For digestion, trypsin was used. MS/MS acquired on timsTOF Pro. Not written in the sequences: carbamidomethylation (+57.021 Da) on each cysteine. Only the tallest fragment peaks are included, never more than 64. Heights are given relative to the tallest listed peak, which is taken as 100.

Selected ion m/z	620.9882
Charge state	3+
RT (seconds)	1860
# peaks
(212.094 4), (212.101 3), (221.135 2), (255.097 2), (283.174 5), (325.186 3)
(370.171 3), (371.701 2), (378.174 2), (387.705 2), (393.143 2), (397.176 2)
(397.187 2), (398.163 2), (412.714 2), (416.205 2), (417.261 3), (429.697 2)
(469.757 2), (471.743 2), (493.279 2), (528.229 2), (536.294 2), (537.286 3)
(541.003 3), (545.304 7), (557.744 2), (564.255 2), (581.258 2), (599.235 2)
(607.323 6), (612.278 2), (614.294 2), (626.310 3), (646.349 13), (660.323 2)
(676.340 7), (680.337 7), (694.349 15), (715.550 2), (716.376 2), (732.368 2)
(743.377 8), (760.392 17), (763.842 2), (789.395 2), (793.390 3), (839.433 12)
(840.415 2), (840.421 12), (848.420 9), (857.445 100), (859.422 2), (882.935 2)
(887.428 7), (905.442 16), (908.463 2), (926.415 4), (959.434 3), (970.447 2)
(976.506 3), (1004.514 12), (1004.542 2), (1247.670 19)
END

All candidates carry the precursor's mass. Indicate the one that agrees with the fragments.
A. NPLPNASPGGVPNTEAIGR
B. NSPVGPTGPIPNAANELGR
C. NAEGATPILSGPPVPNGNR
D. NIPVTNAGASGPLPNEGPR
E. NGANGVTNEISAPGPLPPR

Option A.

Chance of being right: 98%
Annotated peaks:
| m/z | ion |
|---|---|
| 212.101 | b2 |
| 325.186 | b3 |
| 370.171 | internal PNAS |
| 469.757 | y9-H2O++ |
| 493.279 | internal PLPNA |
| 545.304 | y5 |
| 607.323 | b6 |
| 626.310 | internal PNTEAI |
| 646.349 | y6 |
| 676.340 | b7-H2O |
| 694.349 | b7 |
| 760.392 | y7 |
| 839.433 | y8-H2O |
| 840.421 | y8-NH3 |
| 848.420 | b9 |
| 857.445 | y8 |
| 887.428 | b10-H2O |
| 905.442 | b10 |
| 1004.514 | b11 |